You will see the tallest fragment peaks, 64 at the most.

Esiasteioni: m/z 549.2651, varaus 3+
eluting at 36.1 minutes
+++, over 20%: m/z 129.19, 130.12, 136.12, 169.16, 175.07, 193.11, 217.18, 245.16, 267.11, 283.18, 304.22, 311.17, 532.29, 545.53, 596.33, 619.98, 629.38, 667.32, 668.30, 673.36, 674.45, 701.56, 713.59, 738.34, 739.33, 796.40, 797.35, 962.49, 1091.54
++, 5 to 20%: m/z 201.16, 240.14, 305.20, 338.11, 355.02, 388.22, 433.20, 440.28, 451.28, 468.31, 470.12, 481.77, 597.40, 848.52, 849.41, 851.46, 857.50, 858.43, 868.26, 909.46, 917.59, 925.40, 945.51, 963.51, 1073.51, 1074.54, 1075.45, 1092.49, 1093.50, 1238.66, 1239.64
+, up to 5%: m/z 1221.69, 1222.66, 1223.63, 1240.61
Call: LMYFENDSEEKLK
Assignment confidence: 99%
Theoretical neutral mass: 1644.7705 Da
Intensity explained: 34%
Protein match: Unconventional myosin-X (Myo10, F8VQB6)
Location: 1250-1262
Observed mass: 1644.773 Da
Stretches of unproven order: L1-M2, D7-E10, K11-K13
Fragment annotation: y3 = 388.22 | y7 = 848.52 | y8 = 962.49 | y8++ = 481.77 | y9 = 1091.54 | y10 = 1238.66 | y10++ = 619.98 | y11++ = 701.56 | b2 = 245.16 | y1-H2O = 129.19 | y5-NH3 = 629.38 | y8-NH3 = 945.51 | y9-NH3 = 1074.54 | y10-NH3 = 1221.69 | a2 = 217.18 | imm(Y) = 136.12 | y8 iso1 = 963.51 | y9-NH3 iso1 = 1075.45 | y9 iso1 = 1092.49 | y10-NH3 iso1 = 1222.66 | y10 iso1 = 1239.64

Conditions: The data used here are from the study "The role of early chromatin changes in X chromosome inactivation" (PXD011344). Species of origin: Mus musculus. Sample details: strain: TX1072 female embryonic stem cell line or derived clone; material: embryonic stem cell nuclear extract; extract: anti-FLAG immunoprecipitation, on-bead digest. Enzymatic digestion was performed using trypsin. Measured on Orbitrap Fusion (HCD). Fragment tolerance: 0.5 m/z.